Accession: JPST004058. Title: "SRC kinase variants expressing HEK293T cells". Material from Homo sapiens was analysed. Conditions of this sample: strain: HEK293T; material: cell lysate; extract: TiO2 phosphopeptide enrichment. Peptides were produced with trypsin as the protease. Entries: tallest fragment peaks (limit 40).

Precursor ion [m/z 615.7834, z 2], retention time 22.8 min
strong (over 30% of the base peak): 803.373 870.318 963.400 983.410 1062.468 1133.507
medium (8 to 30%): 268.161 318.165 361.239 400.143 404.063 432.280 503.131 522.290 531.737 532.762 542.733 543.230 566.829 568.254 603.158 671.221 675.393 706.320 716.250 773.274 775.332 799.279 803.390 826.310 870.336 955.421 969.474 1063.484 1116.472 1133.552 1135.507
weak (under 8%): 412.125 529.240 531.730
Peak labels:
b3 268.161
y3 361.239
int(C(+57.02)Y(+79.97)) 404.063
y4 432.280
int(VC(+57.02)Y(+79.97)) 503.131
y8^2+ 531.737
int(C(+57.02)Y(+79.97)QA) 603.158
b5 671.221
b6 799.279
y6 803.373
b7 870.318
y7 963.400
b8 983.410
y8 1062.468
y9-NH3 1116.472
y9 1133.507
Sequences that fit: {"PAVC(+57.02)Y(+79.97)QAITK": 0.99}
Theoretical neutral mass: 1229.5516 Da; Explained intensity: 62%; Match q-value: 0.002; Species: Homo sapiens; Precursor neutral mass: 1229.552 Da